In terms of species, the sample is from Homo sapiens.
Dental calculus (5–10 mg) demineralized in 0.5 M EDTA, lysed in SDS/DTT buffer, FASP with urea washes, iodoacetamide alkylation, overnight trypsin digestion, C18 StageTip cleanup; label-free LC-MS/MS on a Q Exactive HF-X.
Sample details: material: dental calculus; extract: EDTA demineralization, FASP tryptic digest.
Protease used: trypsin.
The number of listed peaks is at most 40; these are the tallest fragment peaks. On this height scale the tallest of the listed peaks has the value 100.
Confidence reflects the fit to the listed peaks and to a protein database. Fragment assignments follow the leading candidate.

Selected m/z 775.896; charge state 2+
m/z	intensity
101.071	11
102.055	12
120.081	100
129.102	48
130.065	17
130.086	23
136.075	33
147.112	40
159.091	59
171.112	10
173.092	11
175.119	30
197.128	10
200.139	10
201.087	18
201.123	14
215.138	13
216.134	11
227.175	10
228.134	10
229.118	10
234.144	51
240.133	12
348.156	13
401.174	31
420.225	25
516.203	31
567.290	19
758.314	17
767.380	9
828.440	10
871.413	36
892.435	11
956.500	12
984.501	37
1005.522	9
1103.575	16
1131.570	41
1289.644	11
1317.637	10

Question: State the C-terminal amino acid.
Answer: Lysine (K).

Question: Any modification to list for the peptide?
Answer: Yes, this peptide has deamidation on Q2 and deamidation on N4.

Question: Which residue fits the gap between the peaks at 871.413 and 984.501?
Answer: Difference 113.088, in line with leucine or isoleucine (L/I) (residue mass 113.084).

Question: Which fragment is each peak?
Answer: y1 = 147.11, y2 = 234.14, y3 = 420.23, y4 = 567.29, b3 = 401.17, b4 = 516.20, b7 = 871.41, b8 = 984.50, b9 = 1131.57, b10 = 1317.64, y1-H2O = 129.10, y1-NH3 = 130.09, y2-H2O = 216.13, a8 = 956.50, a9 = 1103.58, a10 = 1289.64, p-NH3++ = 767.38, int IL = 227.18, E immonium = 102.06, F immonium = 120.08, W immonium = 159.09

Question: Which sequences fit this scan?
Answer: RQ[Deamidated]DN[Deamidated]EILIFWSK
Probability correct: 98%